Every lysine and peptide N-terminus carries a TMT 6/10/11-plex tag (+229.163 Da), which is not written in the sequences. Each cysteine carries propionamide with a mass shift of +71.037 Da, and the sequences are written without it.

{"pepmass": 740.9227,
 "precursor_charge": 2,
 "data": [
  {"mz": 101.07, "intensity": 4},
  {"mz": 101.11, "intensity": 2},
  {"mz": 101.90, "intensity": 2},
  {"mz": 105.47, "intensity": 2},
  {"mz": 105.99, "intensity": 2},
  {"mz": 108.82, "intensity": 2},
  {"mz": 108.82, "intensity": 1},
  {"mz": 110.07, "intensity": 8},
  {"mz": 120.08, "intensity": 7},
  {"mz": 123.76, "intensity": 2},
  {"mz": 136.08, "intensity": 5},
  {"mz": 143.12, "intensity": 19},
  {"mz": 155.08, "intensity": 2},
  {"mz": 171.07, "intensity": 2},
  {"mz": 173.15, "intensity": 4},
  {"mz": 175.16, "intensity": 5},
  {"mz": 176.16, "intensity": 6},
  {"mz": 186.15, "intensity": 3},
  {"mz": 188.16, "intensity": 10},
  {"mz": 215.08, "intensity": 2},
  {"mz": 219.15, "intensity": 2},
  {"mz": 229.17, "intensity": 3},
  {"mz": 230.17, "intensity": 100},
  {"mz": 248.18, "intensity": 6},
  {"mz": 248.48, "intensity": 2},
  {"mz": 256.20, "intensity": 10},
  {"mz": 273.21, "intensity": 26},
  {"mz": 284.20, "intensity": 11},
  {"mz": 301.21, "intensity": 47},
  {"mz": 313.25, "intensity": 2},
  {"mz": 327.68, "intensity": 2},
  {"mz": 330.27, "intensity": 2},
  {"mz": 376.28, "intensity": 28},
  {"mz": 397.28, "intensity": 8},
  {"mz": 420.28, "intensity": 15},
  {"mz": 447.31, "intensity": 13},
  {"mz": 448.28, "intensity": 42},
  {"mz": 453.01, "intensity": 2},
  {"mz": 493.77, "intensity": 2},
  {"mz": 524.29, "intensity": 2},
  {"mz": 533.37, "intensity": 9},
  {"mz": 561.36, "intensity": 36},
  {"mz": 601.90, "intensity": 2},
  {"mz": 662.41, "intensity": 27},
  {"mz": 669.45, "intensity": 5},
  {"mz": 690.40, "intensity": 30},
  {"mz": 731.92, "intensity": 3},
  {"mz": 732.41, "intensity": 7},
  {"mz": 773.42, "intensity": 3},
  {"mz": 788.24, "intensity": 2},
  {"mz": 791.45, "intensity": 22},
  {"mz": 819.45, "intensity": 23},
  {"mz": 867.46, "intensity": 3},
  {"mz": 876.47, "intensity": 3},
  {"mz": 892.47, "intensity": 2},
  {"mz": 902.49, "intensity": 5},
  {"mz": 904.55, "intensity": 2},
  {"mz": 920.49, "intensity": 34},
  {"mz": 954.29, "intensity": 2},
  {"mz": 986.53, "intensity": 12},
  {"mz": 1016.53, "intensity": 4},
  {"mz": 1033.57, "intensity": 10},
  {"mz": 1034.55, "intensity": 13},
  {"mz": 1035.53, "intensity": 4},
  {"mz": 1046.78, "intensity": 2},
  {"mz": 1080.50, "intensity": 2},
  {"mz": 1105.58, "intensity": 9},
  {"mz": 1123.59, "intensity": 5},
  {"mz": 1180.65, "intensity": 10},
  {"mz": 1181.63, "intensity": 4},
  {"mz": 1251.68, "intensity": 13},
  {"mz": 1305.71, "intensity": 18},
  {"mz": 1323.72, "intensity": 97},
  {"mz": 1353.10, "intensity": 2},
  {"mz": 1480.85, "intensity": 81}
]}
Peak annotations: y1 at 376.28; y2 at 447.31; y4 at 662.41; y5 at 791.45; y7 at 1033.57; y8 at 1180.65; b1 at 301.21; b2 at 448.28; b3 at 561.36; b4 at 690.40; b5 at 819.45; b6 at 920.49; b7 at 1034.55; b8 at 1105.58; b6-H2O at 902.49; b7-H2O at 1016.53; a1 at 273.21; a2 at 420.28; a3 at 533.37; precursor-H2O²⁺ at 731.92; precursor-NH3²⁺ at 732.41; precursor at 1480.85; imm. F at 120.08; intact tag at 230.17
Possible peptides:
#1 AFLEETNAK, almost certain
Calculated monoisotopic mass: 1479.8339 Da; Mass error: -2.1 ppm; Matched intensity: 66%; Protein: Dedicator of cytokinesis protein 10 (Dock10, Q8BZN6); Residues: 2079-2087; Protein's organism: Mus musculus; Measured neutral mass: 1479.831 Da; Stretches of unproven order: none

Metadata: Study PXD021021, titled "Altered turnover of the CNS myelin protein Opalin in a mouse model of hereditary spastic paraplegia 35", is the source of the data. Species of origin: Mus musculus. Conditions of this sample: material: brain myelin; mixed conditions: wild type and FA2H knockout at 6, 13 and 17 months. Proteolysis was carried out with trypsin. What were the spectra measured on? LTQ Orbitrap Velos. Fragment peaks have been charge-reduced to 1+ wherever their charge could be determined.